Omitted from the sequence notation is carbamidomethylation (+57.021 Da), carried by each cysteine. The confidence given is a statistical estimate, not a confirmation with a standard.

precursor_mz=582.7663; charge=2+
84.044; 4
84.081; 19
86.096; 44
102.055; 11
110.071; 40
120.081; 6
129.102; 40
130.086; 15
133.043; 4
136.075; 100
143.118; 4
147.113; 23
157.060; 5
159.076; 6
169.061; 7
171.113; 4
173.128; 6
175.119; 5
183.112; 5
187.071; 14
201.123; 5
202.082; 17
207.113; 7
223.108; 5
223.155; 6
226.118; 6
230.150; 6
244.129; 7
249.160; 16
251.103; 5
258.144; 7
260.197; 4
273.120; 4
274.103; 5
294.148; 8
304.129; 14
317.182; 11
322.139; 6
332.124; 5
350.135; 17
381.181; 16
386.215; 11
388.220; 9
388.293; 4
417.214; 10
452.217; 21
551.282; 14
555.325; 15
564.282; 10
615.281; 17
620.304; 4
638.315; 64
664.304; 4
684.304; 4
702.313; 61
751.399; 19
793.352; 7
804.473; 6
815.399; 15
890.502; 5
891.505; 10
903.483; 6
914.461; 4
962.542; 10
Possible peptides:
1) EGYISYASM(ox)K, probability 99%
Mods: oxidation on M9
Molecular formula: C51H77N11O18S
Error: +1.0 ppm
Share of listed intensity explained: 70%
Annotation: 136.08 [imm(Y)]; 638.32 [y6-64]; 702.31 [y6]; 86.10 [imm(L/I)]; 129.10 [y1-18]; 147.11 [y1]; 452.22 [y4]; 751.40 [y7-64]; 84.08 [imm(K-17)]; 350.14 [b3]; 615.28 [y5]; 381.18 [y3]; 815.40 [y7]; 130.09 [y1-17]; 187.07 [b2]; 551.28 [y5-64]; 102.06 [a1]; 317.18 [y3-64]; 388.22 [y4-64]; 294.15 [y2]; 169.06 [b2-18]; 322.14 [a3]; 159.08 [a2]; 230.15 [y2-64]; 173.13 [internal IS-28]; 251.10 [internal SY]; 223.11 [internal SY-28]; 332.12 [b3-18]; 201.12 [internal IS]; 183.11 [internal IS-18]; 84.04 [imm(E-18)]; 914.46 [y8-64]; 684.30 [y6-18]

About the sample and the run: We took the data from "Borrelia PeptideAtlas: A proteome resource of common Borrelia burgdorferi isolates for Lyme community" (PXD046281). The biological material was derived from Borreliella burgdorferi. Conditions of this sample: run type: fraction series; strain: B31-5A4; extract: total proteome, high pH reversed-phase fractionation; fraction: fraction 1.